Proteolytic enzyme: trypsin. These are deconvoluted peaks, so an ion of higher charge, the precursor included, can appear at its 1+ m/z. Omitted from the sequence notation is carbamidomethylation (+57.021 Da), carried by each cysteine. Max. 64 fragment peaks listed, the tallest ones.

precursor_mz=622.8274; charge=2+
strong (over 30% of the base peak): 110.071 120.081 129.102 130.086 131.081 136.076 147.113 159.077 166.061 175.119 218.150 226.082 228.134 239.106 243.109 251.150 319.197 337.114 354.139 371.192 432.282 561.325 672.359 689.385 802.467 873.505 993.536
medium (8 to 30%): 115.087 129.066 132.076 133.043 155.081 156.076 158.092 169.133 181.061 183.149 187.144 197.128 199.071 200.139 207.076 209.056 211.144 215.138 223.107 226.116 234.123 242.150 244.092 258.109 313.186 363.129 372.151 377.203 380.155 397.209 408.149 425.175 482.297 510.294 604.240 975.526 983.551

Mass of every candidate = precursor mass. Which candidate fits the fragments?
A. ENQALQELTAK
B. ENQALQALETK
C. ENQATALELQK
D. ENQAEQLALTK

Candidate A. b and y ions that find a matching peak: 10 for A, 8 for B, 5 for C and 6 for D.

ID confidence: near certain, 99%
Ion assignments: y1-H2O+ = 129.102, y1-NH3+ = 130.086, y1+ = 147.113, y2-H2O+ = 200.139, y2+ = 218.150, b2-H2O+ = 226.082, b2+ = 244.092, int(QAL) = 313.186, y3+ = 319.197, b3-H2O+ = 354.139, int(LQE) = 371.192, b3+ = 372.151, b4-H2O+ = 425.175, y4+ = 432.282, y5+ = 561.325, y6-NH3+ = 672.359, y6+ = 689.385, y7+ = 802.467, y8+ = 873.505, y9-H2O+ = 983.551